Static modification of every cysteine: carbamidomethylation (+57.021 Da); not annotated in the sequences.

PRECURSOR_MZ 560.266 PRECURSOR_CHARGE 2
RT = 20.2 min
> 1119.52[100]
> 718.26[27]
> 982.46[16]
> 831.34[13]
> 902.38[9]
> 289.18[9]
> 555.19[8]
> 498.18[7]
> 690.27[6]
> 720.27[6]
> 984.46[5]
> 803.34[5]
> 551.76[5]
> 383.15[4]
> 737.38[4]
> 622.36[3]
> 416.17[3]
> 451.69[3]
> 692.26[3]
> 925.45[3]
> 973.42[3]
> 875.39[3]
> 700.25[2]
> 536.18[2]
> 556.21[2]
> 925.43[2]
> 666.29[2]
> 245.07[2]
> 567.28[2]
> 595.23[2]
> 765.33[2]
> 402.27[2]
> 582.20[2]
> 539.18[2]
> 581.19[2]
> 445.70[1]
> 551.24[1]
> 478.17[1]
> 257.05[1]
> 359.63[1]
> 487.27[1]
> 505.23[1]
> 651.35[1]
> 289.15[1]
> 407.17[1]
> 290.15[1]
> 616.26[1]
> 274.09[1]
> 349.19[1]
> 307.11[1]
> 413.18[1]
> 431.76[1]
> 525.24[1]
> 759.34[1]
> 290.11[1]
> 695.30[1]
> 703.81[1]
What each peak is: 289.18 -> y3, 402.27 -> y4, 622.36 -> y6, 737.38 -> y7, 925.45 -> y9, 982.46 -> y10, 383.15 -> b4, 498.18 -> b5, 555.19 -> b6, 718.26 -> b7, 359.63 -> b7^2, 831.34 -> b8, 416.17 -> b8^2, 902.38 -> b9, 451.69 -> b9^2, 973.42 -> b10, 700.25 -> b7-H2O, 407.17 -> b8-H2O^2, 690.27 -> a7, 803.34 -> a8, 1119.52 -> precursor
Putative peptide: HGGMDGYIAAK (confidence 99%)
Formula: C48H74N14O15S; Intensity explained: 78%; Bonds covered: 9 of 10; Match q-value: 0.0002; Species: Caulobacter vibrioides; Observed mass: 1118.517 Da

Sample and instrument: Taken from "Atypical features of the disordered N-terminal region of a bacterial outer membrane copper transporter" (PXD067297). Sampled organism(s): Caulobacter vibrioides NA1000. Recorded for this sample: strain: NA1000; medium: PYE. Digestion: trypsin. Acquired on timsTOF Pro.